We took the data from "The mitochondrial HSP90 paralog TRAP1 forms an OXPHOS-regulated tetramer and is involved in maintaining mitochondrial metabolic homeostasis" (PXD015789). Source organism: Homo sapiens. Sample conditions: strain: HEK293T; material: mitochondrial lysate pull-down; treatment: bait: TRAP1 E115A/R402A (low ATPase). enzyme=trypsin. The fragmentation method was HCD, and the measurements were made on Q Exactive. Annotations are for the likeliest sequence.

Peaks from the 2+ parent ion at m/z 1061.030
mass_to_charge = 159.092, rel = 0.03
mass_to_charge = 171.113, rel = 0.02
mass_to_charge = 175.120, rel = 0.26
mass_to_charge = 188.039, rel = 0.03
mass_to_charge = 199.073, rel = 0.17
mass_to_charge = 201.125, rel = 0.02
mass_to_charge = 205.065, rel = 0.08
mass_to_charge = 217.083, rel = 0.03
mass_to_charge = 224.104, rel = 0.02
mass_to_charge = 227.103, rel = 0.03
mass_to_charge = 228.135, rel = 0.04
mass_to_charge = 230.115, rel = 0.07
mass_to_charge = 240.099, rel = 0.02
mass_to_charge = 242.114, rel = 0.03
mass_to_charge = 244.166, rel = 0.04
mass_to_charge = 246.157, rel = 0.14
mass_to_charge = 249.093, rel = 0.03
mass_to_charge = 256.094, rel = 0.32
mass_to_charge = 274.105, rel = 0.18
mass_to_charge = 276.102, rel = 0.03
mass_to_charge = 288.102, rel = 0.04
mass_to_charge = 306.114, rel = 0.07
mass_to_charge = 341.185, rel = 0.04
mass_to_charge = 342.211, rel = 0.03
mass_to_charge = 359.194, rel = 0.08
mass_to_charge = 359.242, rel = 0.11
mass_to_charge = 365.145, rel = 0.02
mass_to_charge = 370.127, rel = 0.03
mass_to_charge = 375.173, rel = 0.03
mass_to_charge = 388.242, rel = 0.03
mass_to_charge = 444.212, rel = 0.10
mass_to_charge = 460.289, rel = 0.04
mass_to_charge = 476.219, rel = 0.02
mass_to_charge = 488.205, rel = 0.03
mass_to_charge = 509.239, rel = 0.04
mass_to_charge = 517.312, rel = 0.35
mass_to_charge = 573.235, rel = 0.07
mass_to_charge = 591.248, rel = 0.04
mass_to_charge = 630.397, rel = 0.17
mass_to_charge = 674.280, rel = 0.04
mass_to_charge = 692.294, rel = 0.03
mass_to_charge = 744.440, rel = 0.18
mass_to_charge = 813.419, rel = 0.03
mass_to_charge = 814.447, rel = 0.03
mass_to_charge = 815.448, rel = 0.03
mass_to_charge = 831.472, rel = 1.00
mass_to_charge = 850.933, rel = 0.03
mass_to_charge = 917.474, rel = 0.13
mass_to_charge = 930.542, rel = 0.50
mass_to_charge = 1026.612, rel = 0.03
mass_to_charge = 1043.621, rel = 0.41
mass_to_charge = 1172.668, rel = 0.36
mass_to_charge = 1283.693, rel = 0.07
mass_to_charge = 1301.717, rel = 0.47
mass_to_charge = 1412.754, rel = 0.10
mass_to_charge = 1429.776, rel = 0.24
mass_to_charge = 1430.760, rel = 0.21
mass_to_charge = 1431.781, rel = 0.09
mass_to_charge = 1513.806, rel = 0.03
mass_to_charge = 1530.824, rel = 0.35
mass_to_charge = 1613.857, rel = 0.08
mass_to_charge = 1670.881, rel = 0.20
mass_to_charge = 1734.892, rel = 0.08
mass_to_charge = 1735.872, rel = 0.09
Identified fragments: int. GI 171.113, y1 175.120, b2-H2O 199.073, int. GM(+15.99) 205.065, b2 217.083, int. NL 228.135, int. TQ 230.115, y2 246.157, int. M(+15.99)T 249.093, b3-H2O 256.094, b3 274.105, int. GM(+15.99)T-H2O 288.102, int. GM(+15.99)T 306.114, y3-NH3 342.211, y3 359.242, int. GIGM(+15.99) 375.173, b5 444.212, y4 460.289, int. TQEE 488.205, y5 517.312, b6-H2O 573.235, b6 591.248, y6 630.397, b7-H2O 674.280, b7 692.294, y7 744.440, y8-NH3 814.447, y8 831.472, y9 930.542, y10 1043.621, y11 1172.668, y12-H2O 1283.693, y12 1301.717, y13-NH3 1412.754, y13 1429.776, y14-NH3 1513.806, y14 1530.824, y15-CH4SO 1613.857, y16-CH4SO 1670.881, y16 1734.892
First choice: DTGIGM(+15.99)TQEELVSNLGTIAR
Assignment confidence: firm
Runners-up: none
Molecular formula: C87H149N25O34S
Monoisotopic mass: 2120.0419 Da
Matched intensity: 85%
Bond coverage: 18 of 19
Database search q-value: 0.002
From protein: Heat shock protein 75 kDa, mitochondrial (TRAP1, Q12931)
Protein positions: 158-177
Protein's organism: Homo sapiens
Residues the ladder does not order: D1-T2